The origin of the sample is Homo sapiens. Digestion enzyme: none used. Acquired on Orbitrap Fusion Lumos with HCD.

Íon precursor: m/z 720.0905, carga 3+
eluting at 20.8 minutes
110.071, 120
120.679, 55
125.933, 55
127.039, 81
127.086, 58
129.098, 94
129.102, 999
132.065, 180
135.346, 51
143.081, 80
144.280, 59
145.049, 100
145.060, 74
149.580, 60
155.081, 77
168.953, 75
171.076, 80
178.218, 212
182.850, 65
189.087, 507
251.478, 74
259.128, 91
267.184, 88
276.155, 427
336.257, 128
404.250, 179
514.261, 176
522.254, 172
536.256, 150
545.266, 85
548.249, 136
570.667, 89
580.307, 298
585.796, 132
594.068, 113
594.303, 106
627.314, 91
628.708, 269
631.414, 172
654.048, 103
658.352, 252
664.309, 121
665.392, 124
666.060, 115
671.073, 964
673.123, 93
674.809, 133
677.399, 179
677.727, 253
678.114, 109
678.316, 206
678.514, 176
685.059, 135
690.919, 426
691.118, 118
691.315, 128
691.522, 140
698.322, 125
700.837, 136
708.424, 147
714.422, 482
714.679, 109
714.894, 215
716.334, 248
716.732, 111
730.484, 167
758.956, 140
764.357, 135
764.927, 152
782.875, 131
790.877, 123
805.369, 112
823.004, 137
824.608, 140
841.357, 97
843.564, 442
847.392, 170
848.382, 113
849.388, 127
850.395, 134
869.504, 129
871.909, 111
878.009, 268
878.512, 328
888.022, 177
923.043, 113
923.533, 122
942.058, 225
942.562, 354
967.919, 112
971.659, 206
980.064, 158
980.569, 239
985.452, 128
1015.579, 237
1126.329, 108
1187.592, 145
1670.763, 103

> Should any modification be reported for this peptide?
No, there is none to report.

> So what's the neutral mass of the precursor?
By the relation M = (m/z − 1.00728) × 3, M is 2157.250 Da.

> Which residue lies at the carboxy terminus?
It is glutamate (E).

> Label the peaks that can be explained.
276.155 (y2 +KE) | 404.250 (y3 +K) | 631.414 (y5 +KV) | 730.484 (y6 +V) | 843.564 (y7 +I) | 971.659 (y8 +K) | 758.956 (y14²⁺) | 823.004 (y15²⁺ +K) | 923.043 (y17²⁺ +AE) | 980.064 (y18²⁺ +N) | 1015.579 (y19²⁺ +A) | 514.261 (b5) | 1187.592 (b12) | 594.303 (b12²⁺) | 658.352 (b13²⁺ +K) | 714.894 (b14²⁺ +I) | 878.009 (b17²⁺ +VKV) | 942.058 (b18²⁺ +K) | 259.128 (y2-NH3) | 878.512 (y16-H2O²⁺) | 536.256 (b11-NH3²⁺) | 585.796 (b12-NH3²⁺) | 869.504 (b17-NH3²⁺) | 942.562 (b18²⁺ 13C) | 980.569 (y18²⁺ 13C)

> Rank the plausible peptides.
  KANAEKTSGSNVKIVKVKKE, secure

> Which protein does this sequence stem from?
ATP synthase F(1) complex subunit epsilon, mitochondrial (ATP5F1E, P56381), residues 32 to 51.

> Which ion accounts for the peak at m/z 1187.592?
m/z 1187.592 represents b12, namely the first 12 residues (KANAEKTSGSNV), charge 1+.